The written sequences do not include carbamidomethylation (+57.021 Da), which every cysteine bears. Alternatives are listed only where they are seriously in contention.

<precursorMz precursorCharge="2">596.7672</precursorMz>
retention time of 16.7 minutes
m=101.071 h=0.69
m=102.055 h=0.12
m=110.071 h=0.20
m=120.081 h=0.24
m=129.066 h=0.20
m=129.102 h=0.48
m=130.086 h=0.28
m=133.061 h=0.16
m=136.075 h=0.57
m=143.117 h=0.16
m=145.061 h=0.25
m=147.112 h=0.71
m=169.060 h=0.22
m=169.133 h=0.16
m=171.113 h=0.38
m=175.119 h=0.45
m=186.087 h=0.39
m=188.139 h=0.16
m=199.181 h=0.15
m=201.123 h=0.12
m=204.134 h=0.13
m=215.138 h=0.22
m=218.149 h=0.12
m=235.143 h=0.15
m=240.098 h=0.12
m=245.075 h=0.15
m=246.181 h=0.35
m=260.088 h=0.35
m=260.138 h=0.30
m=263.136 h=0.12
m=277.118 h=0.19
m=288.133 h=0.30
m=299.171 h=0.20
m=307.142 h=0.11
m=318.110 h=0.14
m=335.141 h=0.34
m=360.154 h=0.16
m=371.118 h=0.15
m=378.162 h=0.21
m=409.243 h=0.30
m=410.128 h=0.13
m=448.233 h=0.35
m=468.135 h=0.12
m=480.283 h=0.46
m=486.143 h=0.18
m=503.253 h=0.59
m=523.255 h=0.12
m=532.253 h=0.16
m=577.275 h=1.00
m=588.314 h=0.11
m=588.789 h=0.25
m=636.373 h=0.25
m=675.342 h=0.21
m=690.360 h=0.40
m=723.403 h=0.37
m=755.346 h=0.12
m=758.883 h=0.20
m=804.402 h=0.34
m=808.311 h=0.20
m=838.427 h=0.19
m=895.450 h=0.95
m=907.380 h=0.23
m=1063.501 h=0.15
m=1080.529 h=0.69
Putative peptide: SGDENIELCR (confidence 99%)
Monoisotopic mass: 1191.5190 Da
Error: +0.7 ppm
Share of listed intensity explained: 20%
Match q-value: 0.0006
From protein: SEC12-like protein 1 (PHF1, Q8GYE0)
Position in protein: 205-214
Measured neutral mass: 1191.520 Da
Order taken from the database: S1-G2, L8-C9
Peak assignments:
immonium E 102.06
b2 145.06
y1 175.12
b3 260.09
b4-H2O 371.12
y3 448.23
b5-NH3 486.14
y4 577.28
y5 690.36
y6 804.40

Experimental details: The sample comes from Arabidopsis thaliana. Recorded for this sample: material: anthers; time: flower stage 12-15; genotype: QQS overexpression (35S:QQS-GFP); extract: anti-GFP immunoprecipitation. Proteolysis: trypsin. Fragmentation: HCD; instrument: LTQ.